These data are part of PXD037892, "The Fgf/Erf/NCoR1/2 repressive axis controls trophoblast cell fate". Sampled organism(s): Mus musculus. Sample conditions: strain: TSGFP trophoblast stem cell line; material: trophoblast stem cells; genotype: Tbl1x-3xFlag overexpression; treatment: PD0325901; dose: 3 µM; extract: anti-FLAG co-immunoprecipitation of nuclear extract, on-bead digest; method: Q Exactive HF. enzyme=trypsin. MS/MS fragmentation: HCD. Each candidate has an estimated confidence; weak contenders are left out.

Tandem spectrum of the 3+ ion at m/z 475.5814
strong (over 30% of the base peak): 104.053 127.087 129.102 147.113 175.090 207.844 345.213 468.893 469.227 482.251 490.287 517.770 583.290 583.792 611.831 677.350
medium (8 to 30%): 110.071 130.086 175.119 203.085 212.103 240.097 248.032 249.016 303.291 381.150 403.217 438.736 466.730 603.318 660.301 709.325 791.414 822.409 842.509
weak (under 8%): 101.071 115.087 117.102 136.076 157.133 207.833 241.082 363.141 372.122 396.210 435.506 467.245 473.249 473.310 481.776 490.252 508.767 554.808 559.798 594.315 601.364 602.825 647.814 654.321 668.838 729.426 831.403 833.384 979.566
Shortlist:
- AMNEHLQQKPTK: 99%
Mods: none; Calculated monoisotopic mass: 1423.7242 Da; Bonds covered: 10 of 11; Protein: Little elongation complex subunit 1 (Ice1, E9Q286); Protein's organism: Mus musculus; Measured neutral mass: 1423.722 Da; Order not fixed by the main ion series: P10-T11
Annotation:
ion	m/z
immonium Q	101.071
immonium M	104.053
immonium H	110.071
y_1-H2O	129.102
y_1-NH3	130.086
y_1	147.113
a_2	175.090
b_2	203.085
y_3	345.213
internal-NEH-H2O	363.141
internal-NEH	381.150
y_4	473.310
y_8-NH3^2	481.776
y_8^2	490.287
y_9^2	554.808
y_5	601.364
y_10-H2O^2	602.825
y_10-NH3^2	603.318
y_10^2	611.831
y_11-NH3^2	668.838
y_11^2	677.350
y_6	729.426
y_7	842.509
y_8	979.566